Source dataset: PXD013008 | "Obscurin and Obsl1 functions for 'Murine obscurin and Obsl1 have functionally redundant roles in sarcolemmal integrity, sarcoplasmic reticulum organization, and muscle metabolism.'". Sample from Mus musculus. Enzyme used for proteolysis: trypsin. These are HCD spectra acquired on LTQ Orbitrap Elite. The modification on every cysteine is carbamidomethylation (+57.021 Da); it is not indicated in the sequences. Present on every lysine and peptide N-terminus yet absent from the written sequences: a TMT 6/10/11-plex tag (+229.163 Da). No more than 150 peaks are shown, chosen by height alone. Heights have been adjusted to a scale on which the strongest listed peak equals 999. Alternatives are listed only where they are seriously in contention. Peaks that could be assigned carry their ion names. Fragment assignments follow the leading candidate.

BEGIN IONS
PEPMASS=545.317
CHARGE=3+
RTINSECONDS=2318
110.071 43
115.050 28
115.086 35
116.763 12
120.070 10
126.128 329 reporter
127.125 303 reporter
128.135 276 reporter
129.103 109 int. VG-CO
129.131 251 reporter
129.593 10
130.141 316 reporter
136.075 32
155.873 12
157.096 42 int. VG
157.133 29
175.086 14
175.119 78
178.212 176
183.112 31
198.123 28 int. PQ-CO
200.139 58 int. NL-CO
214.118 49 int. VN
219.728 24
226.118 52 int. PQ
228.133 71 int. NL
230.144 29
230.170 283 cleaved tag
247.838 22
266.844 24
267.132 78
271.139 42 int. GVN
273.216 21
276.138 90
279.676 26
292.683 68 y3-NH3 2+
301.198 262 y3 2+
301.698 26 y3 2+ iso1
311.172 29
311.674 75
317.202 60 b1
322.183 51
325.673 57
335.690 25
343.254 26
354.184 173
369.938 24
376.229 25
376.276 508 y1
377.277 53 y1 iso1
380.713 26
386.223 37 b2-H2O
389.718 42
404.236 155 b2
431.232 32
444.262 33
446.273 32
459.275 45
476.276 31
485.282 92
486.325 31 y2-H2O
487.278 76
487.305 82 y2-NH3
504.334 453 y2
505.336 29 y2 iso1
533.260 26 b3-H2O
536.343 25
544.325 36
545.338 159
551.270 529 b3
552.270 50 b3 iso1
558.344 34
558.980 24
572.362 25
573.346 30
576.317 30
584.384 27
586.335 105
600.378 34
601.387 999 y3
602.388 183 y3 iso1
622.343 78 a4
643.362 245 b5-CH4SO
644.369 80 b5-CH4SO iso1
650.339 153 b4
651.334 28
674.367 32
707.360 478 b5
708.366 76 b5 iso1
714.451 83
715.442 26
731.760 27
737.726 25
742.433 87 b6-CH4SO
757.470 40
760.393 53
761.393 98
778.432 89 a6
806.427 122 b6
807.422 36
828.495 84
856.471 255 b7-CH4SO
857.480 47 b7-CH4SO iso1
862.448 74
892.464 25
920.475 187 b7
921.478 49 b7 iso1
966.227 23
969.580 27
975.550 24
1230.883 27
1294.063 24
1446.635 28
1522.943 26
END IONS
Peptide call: SSM[Oxidation]VGVNLPQK [very strong]
Calculated monoisotopic mass: 1632.9275 Da
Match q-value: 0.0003
Taxon: Mus musculus
Measured neutral mass: 1632.929 Da
Order taken from the database: none